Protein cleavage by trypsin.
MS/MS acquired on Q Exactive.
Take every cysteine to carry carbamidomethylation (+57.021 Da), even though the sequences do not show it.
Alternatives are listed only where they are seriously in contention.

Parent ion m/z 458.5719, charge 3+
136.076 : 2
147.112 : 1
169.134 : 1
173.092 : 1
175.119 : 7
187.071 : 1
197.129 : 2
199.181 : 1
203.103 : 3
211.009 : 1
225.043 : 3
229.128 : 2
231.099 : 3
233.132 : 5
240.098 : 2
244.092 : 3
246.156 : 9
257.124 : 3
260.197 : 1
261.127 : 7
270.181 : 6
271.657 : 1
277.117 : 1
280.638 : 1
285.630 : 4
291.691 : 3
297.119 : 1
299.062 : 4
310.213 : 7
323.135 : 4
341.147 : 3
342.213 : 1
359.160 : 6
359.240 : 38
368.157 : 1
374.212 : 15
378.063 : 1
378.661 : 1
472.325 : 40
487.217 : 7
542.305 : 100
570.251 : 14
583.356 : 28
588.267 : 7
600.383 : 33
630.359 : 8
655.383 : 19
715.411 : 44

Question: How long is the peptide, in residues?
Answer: It has 12 residues.

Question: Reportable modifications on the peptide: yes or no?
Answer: No, nothing to report.

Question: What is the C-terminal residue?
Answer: R, arginine.

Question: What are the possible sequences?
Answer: TEQQTADQLLAR (prob. 99%)

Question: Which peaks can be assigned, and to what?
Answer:
715.411 y6
472.325 y4
359.240 y3
600.383 y5
583.356 y5-NH3
570.251 b5-H2O
246.156 y2
175.119 y1
487.217 b4
588.267 b5
359.160 b3
244.092 int. DQ
231.099 b2
341.147 b3-H2O
203.103 a2
257.124 int. QQ
229.128 y2-NH3
187.071 int. AD
173.092 int. TA
342.213 y3-NH3

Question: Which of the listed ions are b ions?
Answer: b2, b3, b4 and b5.

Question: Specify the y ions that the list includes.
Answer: y1, y2, y3, y4, y5 and y6.

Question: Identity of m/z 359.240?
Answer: Ion: y3. m/z: 359.240. Corresponds to the last 3 residues (LAR), charge 1+.

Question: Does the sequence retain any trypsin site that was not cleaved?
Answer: No, none.